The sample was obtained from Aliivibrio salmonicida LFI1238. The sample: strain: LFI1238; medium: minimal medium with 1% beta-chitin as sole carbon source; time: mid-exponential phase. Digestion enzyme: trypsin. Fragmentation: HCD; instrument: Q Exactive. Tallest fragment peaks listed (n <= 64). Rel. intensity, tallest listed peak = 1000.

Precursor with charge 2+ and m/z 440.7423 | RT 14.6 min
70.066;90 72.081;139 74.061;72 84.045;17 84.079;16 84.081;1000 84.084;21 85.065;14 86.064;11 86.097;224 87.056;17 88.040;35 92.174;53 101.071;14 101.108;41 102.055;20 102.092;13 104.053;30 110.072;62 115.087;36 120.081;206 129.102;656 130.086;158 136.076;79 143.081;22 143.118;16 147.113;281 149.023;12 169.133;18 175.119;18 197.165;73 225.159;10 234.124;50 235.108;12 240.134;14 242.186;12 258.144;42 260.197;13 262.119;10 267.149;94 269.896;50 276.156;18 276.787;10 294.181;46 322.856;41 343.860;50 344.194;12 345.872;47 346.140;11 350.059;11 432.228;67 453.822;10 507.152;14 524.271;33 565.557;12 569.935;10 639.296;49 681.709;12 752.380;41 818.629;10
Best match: KIDFTEK [99%]
Mods: none | Theoretical neutral mass: 879.4702 Da | Mass error: -0.2 ppm | Explained intensity: 70% | Bonds covered: 5 of 6 | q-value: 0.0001 | Protein's organism: Aliivibrio salmonicida | Order not fixed by the main ion series: F4-T5
Peak annotations: {"y1 +K": 147.113, "y2 +E": 276.156, "y4 +FT": 524.271, "y5 +D": 639.296, "y6 +I": 752.380, "b2 +KI": 242.186, "y1-H2O": 129.102, "y1-NH3": 130.086, "y2-H2O": 258.144, "b2-NH3": 225.159, "a1": 101.108, "precursor-NH3 2+": 432.228, "Imm-T": 74.061, "Imm-E-H2O": 84.045, "Imm-K-NH3": 84.081, "Imm-L/I": 86.097, "Imm-D": 88.040, "Imm-E": 102.055, "Imm-F": 120.081}